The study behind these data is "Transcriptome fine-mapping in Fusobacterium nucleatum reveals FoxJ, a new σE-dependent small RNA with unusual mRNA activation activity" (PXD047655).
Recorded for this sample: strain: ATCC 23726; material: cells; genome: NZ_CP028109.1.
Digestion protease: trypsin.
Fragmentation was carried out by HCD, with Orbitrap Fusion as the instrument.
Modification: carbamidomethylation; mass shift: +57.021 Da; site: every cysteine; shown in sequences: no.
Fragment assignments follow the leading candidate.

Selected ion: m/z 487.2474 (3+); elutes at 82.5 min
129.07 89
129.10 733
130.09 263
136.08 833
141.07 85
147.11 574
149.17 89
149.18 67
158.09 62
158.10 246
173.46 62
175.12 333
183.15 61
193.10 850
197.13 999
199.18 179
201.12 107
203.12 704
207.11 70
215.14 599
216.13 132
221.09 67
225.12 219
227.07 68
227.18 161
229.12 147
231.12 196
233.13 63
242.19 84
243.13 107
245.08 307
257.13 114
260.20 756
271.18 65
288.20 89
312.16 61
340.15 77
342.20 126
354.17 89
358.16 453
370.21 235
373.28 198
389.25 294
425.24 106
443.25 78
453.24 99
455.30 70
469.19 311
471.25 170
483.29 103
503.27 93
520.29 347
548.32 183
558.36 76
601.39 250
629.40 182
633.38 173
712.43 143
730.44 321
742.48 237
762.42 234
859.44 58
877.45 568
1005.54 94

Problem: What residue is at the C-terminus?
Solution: Arginine, written R.

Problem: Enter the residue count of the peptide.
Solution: Its length is 12 residues.

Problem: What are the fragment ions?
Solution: 175.12 (y1), 288.20 (y2), 389.25 (y3), 520.29 (y4), 633.38 (y5), 762.42 (y6), 877.45 (y7), 1005.54 (y8), 503.27 (y8++), 221.09 (b2), 158.09 (y1-NH3), 271.18 (y2-NH3), 859.44 (y7-H2O), 193.10 (a2), 340.15 (internal DEL-H2O), 358.16 (internal DEL), 136.08 (imm. Y)

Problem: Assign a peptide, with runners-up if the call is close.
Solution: GYFSKDELMTLR 0.99

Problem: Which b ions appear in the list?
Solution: b2.